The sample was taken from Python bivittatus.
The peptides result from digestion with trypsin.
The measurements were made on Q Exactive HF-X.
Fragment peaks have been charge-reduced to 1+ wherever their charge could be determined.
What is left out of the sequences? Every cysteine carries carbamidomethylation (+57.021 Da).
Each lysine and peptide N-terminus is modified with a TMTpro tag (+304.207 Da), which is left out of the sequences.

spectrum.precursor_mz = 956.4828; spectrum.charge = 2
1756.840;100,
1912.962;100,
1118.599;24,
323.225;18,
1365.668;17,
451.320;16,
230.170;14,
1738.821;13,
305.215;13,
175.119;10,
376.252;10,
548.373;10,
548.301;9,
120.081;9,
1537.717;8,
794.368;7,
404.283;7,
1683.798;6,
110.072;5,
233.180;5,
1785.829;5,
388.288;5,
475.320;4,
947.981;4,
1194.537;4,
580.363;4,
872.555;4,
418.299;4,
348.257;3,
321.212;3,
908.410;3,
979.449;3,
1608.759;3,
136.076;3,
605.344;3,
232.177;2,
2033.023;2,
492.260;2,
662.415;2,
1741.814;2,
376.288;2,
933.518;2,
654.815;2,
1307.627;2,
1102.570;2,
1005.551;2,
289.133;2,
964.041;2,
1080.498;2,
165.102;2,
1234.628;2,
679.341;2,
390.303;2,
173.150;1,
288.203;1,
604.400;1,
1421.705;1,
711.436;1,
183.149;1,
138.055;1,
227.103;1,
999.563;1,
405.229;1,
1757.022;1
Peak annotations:
175.119  y1
289.133  y2-NH3
305.215  cleaved tag
348.257  a1
376.252  b1
405.229  y3
492.260  y4
548.301  b3
605.344  y5
679.341  b4
794.368  b5
908.410  b6
933.518  y8
979.449  b7
1080.498  b8
1118.599  y10
1194.537  b9
1307.627  b10
Matches:
1. AGDMDNATNILSVMR, 99%
Mods: only the fixed ones; Formula: C72[13C]7H135N21[15N]2O27S2; Matched intensity: 20%; Bonds covered: 12 of 14; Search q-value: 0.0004; Source protein: Leucine-rich PPR motif-containing protein, mitochondrial (LRPPRC, A0A9F2NB06); Taxon: Python bivittatus; Measured neutral mass: 1910.951 Da